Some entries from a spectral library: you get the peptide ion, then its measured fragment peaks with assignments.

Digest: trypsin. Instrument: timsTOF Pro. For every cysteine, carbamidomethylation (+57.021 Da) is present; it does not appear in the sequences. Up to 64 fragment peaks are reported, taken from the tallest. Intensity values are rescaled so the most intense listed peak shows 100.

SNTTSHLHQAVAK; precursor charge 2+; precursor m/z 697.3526
{218.15, 42} <y(2)>;
{257.13, 53};
{309.17, 55};
{371.22, 58} <y(4)-NH3>;
{386.16, 51} <b(4)-H2O>;
{388.25, 34} <y(4)>;
{436.22, 43};
{437.23, 33};
{457.23, 42};
{502.77, 40};
{504.24, 85};
{507.25, 32};
{514.25, 35};
{516.31, 93} <y(5)>;
{525.75, 55};
{539.74, 58};
{540.25, 33};
{546.80, 47};
{557.29, 33};
{574.78, 58};
{578.81, 50};
{580.63, 31};
{588.78, 100} <b(11)^2>;
{590.30, 78};
{591.60, 32};
{591.77, 52};
{600.27, 32};
{601.27, 44};
{624.30, 52} <b(12)^2>;
{633.80, 82};
{651.29, 51};
{653.36, 42} <y(6)>;
{653.84, 68} <y(12)^2>;
{657.79, 44};
{660.34, 47};
{679.35, 48};
{679.84, 47};
{680.30, 39};
{682.86, 40};
{688.85, 67} <parent-NH3^2>;
{694.37, 40};
{700.12, 34};
{700.72, 38};
{701.18, 43};
{728.27, 36};
{766.45, 51} <y(7)>;
{774.40, 59};
{799.32, 39};
{805.38, 52};
{850.40, 44} <a(8)>;
{876.44, 32};
{878.42, 41} <b(8)>;
{903.52, 54} <y(8)>;
{903.54, 35};
{904.49, 97};
{904.51, 33};
{975.48, 39};
{976.48, 54};
{991.54, 89};
{1006.50, 54};
{1077.50, 58} <b(10)>;
{1177.55, 42};
{1178.57, 43};
{1179.55, 41}
Estimated confidence: 99%